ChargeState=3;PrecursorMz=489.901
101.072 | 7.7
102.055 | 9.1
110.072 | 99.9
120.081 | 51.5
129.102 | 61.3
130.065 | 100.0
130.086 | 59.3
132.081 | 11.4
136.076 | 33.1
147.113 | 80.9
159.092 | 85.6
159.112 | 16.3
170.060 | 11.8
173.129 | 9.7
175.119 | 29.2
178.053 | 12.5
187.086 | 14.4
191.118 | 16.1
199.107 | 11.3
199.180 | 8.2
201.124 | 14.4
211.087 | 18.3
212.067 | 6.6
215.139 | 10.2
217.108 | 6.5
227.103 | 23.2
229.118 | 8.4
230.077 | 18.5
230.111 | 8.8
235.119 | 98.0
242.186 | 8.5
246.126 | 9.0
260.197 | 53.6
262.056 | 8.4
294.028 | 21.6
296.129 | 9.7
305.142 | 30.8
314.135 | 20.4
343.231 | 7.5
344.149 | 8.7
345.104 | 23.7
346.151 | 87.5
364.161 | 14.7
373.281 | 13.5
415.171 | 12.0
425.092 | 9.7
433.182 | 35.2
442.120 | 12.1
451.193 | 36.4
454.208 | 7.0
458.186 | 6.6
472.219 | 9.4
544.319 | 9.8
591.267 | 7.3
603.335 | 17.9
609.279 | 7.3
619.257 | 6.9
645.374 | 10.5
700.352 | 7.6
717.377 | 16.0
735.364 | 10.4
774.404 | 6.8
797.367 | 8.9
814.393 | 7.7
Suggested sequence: HPESWNNDDILK, probability 99%
Elemental formula: C64H94N18O22; Matched intensity: 63%; Bond coverage: 8 of 11; Species: Homo sapiens; Precursor neutral mass: 1466.681 Da; Order not shown by the fragments: H1-P2, W5-N6
Assignments: imm. E 102.055; imm. H 110.072; y1-H2O 129.102; y1-NH3 130.086; y1 147.113; imm. W 159.092; int. PE-CO 199.107; int. DI-CO 201.124; b2-H2O 217.108; int. PE 227.103; int. DI 229.118; int. ND 230.077; b2 235.119; y2-H2O 242.186; y2 260.197; int. PES 314.135; int. NDD 345.104; b3-H2O 346.151; b3 364.161; y3 373.281; int. WNN 415.171; b7^2 433.182; b4 451.193; int. NDDI 458.186; y5 603.335; b5-H2O 619.257; y6-NH3 700.352; y6 717.377; y7-NH3 814.393

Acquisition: The origin of the sample is Homo sapiens. Conditions of this sample: material: ejaculated spermatozoa. The proteins were cleaved with trypsin. MS2 fragmentation method: HCD.